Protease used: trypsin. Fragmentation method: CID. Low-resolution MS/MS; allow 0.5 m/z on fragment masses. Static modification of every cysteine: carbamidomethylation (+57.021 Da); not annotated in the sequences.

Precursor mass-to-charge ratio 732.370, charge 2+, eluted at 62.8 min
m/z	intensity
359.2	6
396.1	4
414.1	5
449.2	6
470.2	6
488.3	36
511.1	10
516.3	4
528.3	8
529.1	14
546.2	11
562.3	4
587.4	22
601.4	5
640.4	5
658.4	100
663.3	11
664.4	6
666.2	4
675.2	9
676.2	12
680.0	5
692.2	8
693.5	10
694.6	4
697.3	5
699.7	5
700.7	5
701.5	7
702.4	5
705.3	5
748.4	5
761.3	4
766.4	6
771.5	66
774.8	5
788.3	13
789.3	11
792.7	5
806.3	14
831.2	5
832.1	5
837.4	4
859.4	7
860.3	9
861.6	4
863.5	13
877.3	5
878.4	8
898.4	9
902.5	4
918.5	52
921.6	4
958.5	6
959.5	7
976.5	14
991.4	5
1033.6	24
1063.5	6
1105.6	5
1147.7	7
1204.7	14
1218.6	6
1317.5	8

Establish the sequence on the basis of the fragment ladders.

Converting the precursor at m/z 732.370 (2+) to neutral mass gives 1462.725 Da.

y ladder (C-terminus first), start = water + proton (19.018):
y? 359.2: +340.2 = a gap of unknown composition
y? 488.3: +129.1 = E
y? 587.4: +99.1 = V
y? 658.4: +71.0 = A
y? 771.5: +113.1 = L/I
y? 918.5: +147.0 = F
y? 1033.6: +115.1 = D
y? 1147.7: +114.1 = N
y? 1204.7: +57.0 = G
Whole peptide (MH+) minus the last y ion: 259.0 = a gap, perhaps C(+57.02) + V, or K/Q + M

b series, read from the N-terminus, beginning at a proton (1.007):
b? 546.2: +545.2 = a gap of unknown composition
b? 806.3: +260.1 = a gap, perhaps E + M, or F + L/I, or L/I + M(+15.99), or P + Y
b? 877.3: +71.0 = A
b? 976.5: +99.2 = V
b? 1105.6: +129.1 = E
b? 1218.6: +113.0 = L/I
b? 1317.5: +98.9 = V
What remains between the final b ion and the whole peptide (MH+, less water)? 128.2 = K/Q

So far the sequence reads [gap 259.0]GNDFLAVELV(K/Q), with masses in place of the unread parts. Each L may be isoleucine.

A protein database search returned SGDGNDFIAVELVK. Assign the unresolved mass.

SGD accounts for the 259.0 gap (calc. 259.080).
Total: 1462.730 Da calculated, 1462.725 Da from the precursor.

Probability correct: 0.99
What each peak is:
658.4 → y6
771.5 → y7
918.5 → y8
488.3 → y4
1033.6 → y9
587.4 → y5
976.5 → b10
1204.7 → y11
529.1 → b6-17
806.3 → b8
788.3 → b8-18
676.2 → b7-17
546.2 → b6
675.2 → b7-18
860.3 → b9-17
1317.5 → b13
528.3 → b6-18
1147.7 → y10
859.4 → b9-18
959.5 → b10-17
958.5 → b10-18
359.2 → y3
470.2 → y4-18
1218.6 → b12
1105.6 → b11
414.1 → b5-17
640.4 → y6-18
877.3 → b9